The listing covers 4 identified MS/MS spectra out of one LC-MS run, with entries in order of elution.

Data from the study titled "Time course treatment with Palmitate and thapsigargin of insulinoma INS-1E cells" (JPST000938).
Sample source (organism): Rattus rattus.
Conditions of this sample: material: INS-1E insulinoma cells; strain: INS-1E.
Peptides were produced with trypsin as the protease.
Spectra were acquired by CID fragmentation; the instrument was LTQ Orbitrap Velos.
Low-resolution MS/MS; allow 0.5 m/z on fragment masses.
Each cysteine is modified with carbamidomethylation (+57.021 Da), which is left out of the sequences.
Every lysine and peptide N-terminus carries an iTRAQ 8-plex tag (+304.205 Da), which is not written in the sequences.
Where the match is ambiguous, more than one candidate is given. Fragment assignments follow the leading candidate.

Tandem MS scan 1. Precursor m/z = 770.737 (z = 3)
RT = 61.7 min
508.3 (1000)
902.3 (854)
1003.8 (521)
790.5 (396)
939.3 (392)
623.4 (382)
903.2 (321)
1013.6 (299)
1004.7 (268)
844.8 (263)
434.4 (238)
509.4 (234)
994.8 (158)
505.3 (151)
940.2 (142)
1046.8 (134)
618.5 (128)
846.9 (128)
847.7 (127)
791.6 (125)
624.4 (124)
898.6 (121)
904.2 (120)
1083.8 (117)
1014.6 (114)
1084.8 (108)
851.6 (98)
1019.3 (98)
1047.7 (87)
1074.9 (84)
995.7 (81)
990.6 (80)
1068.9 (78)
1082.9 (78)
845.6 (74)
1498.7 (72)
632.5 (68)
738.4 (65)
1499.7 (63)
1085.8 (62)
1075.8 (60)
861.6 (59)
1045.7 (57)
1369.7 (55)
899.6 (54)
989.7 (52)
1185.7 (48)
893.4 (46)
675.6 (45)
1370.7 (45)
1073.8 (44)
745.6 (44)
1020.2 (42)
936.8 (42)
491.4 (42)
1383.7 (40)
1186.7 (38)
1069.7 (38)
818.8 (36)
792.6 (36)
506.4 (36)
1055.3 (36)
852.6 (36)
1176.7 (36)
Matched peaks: 434.4 -> b1 | 491.4 -> y4-NH3 | 505.3 -> b2 | 506.4 -> b2 13C | 508.3 -> y4 | 509.4 -> y4 13C | 618.5 -> b3 | 623.4 -> y5 | 624.4 -> y5 13C | 675.6 -> b4 | 738.4 -> y6 | 790.5 -> b5 | 791.6 -> b5 13C | 844.8 -> b13++ | 846.9 -> y15++ | 851.6 -> y7 | 852.6 -> y7 13C | 861.6 -> b6 | 902.3 -> b14++ | 939.3 -> y17++ | 990.6 -> y8-NH3 | 1019.3 -> b16++ | 1068.9 -> b17++
First choice: EALGDAQQSVRLDDSFVR 99%
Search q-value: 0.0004

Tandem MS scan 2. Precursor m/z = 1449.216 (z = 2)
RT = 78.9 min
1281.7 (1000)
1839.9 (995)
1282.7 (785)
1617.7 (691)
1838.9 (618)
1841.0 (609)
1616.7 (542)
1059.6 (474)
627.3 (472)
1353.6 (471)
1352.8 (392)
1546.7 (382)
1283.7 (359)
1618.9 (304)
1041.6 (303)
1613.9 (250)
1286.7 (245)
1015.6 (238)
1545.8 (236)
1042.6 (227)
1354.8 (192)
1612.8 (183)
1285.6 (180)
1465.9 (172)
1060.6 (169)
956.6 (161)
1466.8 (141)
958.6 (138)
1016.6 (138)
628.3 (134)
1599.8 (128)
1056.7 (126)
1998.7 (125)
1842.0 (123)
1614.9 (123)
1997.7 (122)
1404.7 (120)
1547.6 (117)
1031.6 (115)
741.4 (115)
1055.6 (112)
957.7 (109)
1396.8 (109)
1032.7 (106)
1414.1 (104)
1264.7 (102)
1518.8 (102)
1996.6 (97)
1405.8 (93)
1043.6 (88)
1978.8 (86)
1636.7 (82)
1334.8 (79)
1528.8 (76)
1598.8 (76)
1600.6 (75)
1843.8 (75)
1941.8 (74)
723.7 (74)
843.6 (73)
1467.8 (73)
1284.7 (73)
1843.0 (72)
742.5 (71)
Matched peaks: 627.3 -> y5 | 628.3 -> y5 13C | 723.7 -> b4-H2O | 741.4 -> b4 | 843.6 -> y7 | 956.6 -> y8 | 957.7 -> y8 13C | 958.6 -> b6 | 1031.6 -> a7 | 1041.6 -> b7-H2O | 1042.6 -> b7-H2O 13C | 1055.6 -> y9 | 1059.6 -> b7 | 1060.6 -> b7 13C | 1264.7 -> y11-NH3 | 1281.7 -> y11 | 1282.7 -> y11 13C | 1285.6 -> b9 | 1334.8 -> y12-H2O | 1352.8 -> y12 | 1404.7 -> a10 | 1465.9 -> y13 | 1466.8 -> y13 13C | 1528.8 -> b11-NH3 | 1545.8 -> b11 | 1598.8 -> b12-H2O | 1612.8 -> y14 | 1616.7 -> b12 | 1838.9 -> y16 | 1941.8 -> b15
First choice: TSTFCGTPEFLAPEVLTDTSYTR 99%
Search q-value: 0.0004

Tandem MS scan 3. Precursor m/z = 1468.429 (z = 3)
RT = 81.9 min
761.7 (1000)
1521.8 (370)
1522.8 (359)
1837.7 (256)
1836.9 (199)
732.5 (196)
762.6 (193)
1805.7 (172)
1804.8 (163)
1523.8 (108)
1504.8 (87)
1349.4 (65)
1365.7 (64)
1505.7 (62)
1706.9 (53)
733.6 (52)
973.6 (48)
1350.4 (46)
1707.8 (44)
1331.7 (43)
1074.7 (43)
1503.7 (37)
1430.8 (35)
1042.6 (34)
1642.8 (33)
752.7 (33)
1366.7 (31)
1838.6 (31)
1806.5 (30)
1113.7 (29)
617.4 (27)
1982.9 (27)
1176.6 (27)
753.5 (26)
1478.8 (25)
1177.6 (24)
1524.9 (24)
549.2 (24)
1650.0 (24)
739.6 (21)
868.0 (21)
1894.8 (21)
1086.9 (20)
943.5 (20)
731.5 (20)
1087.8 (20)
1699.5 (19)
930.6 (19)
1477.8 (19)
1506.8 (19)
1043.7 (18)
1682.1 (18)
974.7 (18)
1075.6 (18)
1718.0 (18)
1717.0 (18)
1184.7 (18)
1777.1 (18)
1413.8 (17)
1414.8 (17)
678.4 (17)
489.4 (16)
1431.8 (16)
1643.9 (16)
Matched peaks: 549.2 -> y4 | 617.4 -> b3 | 732.5 -> b4 | 733.6 -> b4 13C | 761.7 -> y13++ | 943.5 -> b6 | 1113.7 -> b8 | 1184.7 -> b9 | 1331.7 -> b10 | 1349.4 -> y25++ | 1478.8 -> b11 | 1503.7 -> y13-H2O | 1504.8 -> y13-NH3 | 1505.7 -> y13-NH3 13C | 1521.8 -> y13 | 1522.8 -> y13 13C | 1706.9 -> b13 | 1707.8 -> b13 13C | 1836.9 -> y34++
First choice: ALQDPNVAAFM(+15.99)VEPIQGEAGVIVPDPGYLTGVRELCTR 90%
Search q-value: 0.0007

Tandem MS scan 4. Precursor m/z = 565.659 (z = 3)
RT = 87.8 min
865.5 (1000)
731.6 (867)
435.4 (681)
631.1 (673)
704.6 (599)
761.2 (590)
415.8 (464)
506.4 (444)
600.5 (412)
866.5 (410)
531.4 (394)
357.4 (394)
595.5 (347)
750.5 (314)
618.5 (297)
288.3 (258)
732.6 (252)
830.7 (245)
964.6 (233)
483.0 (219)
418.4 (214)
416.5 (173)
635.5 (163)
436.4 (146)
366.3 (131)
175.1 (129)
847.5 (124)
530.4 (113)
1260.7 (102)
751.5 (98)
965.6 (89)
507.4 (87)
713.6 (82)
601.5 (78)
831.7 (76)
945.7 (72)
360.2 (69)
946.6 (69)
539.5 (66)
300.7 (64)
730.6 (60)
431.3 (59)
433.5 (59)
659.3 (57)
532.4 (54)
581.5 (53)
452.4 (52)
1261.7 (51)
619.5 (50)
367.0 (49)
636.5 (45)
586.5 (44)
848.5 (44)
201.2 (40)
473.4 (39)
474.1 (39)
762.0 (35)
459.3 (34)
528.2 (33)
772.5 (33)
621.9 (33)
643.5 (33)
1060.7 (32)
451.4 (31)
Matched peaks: 175.1 -> y1 | 288.3 -> y2 | 366.3 -> b4++ | 418.4 -> b1 | 433.5 -> y7++ | 435.4 -> y3 | 436.4 -> y3 13C | 473.4 -> b6++ | 483.0 -> y8++ | 506.4 -> y4 | 507.4 -> y4 13C | 530.4 -> y9-H2O++ | 539.5 -> y9++ | 586.5 -> b8-H2O++ | 595.5 -> b8++ | 600.5 -> b3-H2O | 601.5 -> b3-H2O 13C | 618.5 -> b3 | 619.5 -> b3 13C | 621.9 -> b9-H2O++ | 631.1 -> b9++ | 635.5 -> y5 | 636.5 -> y5 13C | 704.6 -> b10++ | 713.6 -> b4-H2O | 731.6 -> b4 | 732.6 -> b4 13C | 750.5 -> y6 | 751.5 -> y6 13C | 761.2 -> b11++ | 830.7 -> b5 | 831.7 -> b5 13C | 847.5 -> y7-H2O | 848.5 -> y7-H2O 13C | 865.5 -> y7 | 866.5 -> y7 13C | 945.7 -> b6 | 964.6 -> y8 | 965.6 -> y8 13C | 1060.7 -> b7 | 1260.7 -> b9 or y11-NH3
First choice: LLSLVDDEAFIR 99%
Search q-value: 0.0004